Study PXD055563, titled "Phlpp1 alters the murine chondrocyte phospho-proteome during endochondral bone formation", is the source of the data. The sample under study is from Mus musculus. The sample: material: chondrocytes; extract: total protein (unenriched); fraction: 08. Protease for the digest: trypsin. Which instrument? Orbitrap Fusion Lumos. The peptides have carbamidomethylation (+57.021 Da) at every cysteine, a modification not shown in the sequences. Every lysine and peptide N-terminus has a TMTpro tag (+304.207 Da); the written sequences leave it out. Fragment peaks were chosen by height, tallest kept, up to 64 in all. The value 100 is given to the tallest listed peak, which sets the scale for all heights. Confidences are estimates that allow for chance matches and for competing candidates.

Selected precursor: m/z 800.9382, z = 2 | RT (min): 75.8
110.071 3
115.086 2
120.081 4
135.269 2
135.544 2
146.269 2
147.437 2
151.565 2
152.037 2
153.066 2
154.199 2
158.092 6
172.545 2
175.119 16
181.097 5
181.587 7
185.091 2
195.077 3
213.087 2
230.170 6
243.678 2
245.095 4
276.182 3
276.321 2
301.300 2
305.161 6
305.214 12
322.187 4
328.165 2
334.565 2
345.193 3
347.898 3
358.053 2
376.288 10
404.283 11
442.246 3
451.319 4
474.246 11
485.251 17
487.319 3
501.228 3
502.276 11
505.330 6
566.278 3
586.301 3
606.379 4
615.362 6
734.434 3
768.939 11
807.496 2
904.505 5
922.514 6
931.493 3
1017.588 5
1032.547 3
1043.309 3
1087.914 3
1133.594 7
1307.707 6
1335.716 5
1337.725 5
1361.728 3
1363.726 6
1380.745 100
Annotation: 175.12: y1, 322.19: y2, 566.28: y4, 404.28: b1, 505.33: b2, 606.38: b3, 734.43: b4, 922.51: b6, 158.09: y1-NH3, 305.16: y2-NH3, 502.28: y4-CH4SO, 615.36: y5-CH4SO, 931.49: y8-CH4SO, 1032.55: y9-CH4SO, 1133.59: y10-CH4SO, 487.32: b2-H2O, 904.51: b6-H2O, 1017.59: b7-H2O, 376.29: a1, 768.94: p-CH4SO++, 120.08: imm(F), 305.21: whole tag
Shortlist:
* VTTQTSLPM[+15.9949]FR: firm, 99%
Mods: oxidation on M9
Elemental formula: C64[13C]7H118N16[15N]2O21S
Theoretical neutral mass: 1599.8615 Da
Precursor mass error: +0.2 ppm
Share of listed intensity explained: 37%
Neutral mass: 1599.862 Da
Stretches of unproven order: T5-S6, P8-M9